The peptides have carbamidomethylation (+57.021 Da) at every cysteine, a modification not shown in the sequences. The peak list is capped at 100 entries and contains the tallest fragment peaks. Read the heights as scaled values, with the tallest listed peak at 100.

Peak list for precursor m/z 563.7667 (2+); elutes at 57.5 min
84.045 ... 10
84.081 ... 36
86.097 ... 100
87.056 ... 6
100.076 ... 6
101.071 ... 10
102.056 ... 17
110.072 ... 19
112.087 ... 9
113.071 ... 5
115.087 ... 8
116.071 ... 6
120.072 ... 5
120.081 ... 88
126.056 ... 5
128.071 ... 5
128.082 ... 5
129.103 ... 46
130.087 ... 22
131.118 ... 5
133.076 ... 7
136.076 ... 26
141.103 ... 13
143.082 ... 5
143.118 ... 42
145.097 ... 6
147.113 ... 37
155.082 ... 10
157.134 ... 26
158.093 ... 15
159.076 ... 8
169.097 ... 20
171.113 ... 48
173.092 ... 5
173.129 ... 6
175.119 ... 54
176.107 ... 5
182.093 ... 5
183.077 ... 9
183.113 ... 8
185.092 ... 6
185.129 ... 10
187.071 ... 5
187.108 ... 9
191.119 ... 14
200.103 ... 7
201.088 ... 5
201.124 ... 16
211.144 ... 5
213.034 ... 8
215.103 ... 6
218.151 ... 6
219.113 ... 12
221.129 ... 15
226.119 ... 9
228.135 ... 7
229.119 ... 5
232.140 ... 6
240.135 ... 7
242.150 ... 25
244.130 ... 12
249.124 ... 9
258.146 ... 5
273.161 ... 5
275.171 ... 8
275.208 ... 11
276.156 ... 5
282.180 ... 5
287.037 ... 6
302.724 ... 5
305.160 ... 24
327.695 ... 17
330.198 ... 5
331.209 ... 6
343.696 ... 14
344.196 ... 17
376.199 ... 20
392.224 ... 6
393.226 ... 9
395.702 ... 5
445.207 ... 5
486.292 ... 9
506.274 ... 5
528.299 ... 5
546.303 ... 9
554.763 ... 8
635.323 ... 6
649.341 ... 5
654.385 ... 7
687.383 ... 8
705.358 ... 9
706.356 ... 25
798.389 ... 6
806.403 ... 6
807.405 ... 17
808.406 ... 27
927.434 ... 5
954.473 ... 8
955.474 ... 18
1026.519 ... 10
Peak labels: 175.12 y1 +R, 506.27 y4 +MIS, 635.32 y5 +E, 798.39 y6 +Y, 927.43 y7 +E, 200.10 b2 +QA, 158.09 y1-NH3, 182.09 b2-H2O, 183.08 b2-NH3, 101.07 a1, 554.76 parent-H2O++, 84.05 immonium E-H2O, 86.10 immonium L/I, 102.06 immonium E, 112.09 immonium R-NH3, 136.08 immonium Y
Top candidate: QAEYEMISR 0.98
Mods: none
Calculated monoisotopic mass: 1125.5125 Da
Precursor error: +5.7 ppm
Share of listed intensity explained: 22%
Bond coverage: 5 of 8
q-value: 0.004
Neutral mass: 1125.519 Da
Order not fixed by the main ion series: Q1-A2, M6-S8

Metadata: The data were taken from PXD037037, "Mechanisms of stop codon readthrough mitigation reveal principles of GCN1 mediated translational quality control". The study covers Caenorhabditis elegans and Homo sapiens. The sample was digested using trypsin. The spectra come from Q Exactive HF, and fragmentation was by HCD.